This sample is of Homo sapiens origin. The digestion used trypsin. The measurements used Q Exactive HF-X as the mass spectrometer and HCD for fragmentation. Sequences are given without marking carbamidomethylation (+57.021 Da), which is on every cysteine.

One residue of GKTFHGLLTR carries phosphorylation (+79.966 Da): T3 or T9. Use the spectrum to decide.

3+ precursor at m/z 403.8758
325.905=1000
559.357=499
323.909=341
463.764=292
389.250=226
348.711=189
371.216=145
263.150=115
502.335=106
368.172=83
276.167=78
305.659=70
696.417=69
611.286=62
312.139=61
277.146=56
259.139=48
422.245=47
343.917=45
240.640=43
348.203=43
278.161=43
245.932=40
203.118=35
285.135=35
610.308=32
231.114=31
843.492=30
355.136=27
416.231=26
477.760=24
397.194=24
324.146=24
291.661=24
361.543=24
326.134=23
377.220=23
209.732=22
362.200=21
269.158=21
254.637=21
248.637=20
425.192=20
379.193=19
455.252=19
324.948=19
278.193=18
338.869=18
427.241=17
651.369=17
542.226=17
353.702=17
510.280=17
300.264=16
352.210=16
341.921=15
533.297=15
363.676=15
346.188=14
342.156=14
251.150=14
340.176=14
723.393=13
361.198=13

The modified site is T3, giving GKT(ph)FHGLLTR. Take y6++ at 348.711, y3 at 389.250 and y5 at 559.357: this evidence fits T3 and not T9.

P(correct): 99%
Fragment ions:
mz,ion
259.14,y2-NH3
269.16,b3-H3PO4
276.17,y2
277.15,b5-H3PO4++
285.14,internal FH
305.66,b6-H3PO4++
326.13,b5++
342.16,internal FHG
348.71,y6++
362.20,b7-H3PO4++
371.22,prec-H3PO4+++
389.25,y3
416.23,b4-H3PO4
422.25,y7++
463.76,y8-H3PO4++
502.34,y4
559.36,y5
610.31,b6-H3PO4
696.42,y6
723.39,b7-H3PO4
843.49,y7